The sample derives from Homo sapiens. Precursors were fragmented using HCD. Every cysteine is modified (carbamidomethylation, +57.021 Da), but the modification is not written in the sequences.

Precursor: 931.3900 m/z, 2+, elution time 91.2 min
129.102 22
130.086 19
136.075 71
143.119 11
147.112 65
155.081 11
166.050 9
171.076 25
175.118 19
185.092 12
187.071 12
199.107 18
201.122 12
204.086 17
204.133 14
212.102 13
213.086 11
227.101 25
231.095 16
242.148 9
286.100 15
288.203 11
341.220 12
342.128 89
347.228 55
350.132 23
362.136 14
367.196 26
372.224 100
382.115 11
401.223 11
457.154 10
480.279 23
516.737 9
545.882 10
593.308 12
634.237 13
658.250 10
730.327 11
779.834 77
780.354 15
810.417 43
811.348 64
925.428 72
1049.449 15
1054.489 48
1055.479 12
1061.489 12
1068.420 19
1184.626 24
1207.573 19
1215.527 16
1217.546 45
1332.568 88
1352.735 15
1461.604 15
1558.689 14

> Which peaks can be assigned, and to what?
147.112 y1
367.196 y3
480.279 y4
810.417 y7
925.428 y8
1054.489 y9
1217.546 y10
1332.568 y11
1461.604 y12
779.834 y13++
129.102 y1-H2O
130.086 y1-NH3
171.076 b2-H2O
286.100 b3-H2O
185.092 int(DP-CO)
199.107 int(PE-CO)
213.086 int(DP)
227.101 int(PE)
342.128 int(DPE)
457.154 int(DPED)
136.075 imm Y

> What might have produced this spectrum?
STDPEDYEDGCILGYK
Certainty: 99%
Other contenders: none found

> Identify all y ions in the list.
y1, y3, y4, y7, y8, y9, y10, y11, y12 and y13.

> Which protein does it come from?
Sortilin (SORT1, Q99523), residues 624 to 639.

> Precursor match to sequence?
Theoretical m/z 931.3935; mass error -3.7 ppm.

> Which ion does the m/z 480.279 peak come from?
The peak at m/z 480.279 belongs to y4, i.e. the last 4 residues (LGYK), charge 1+.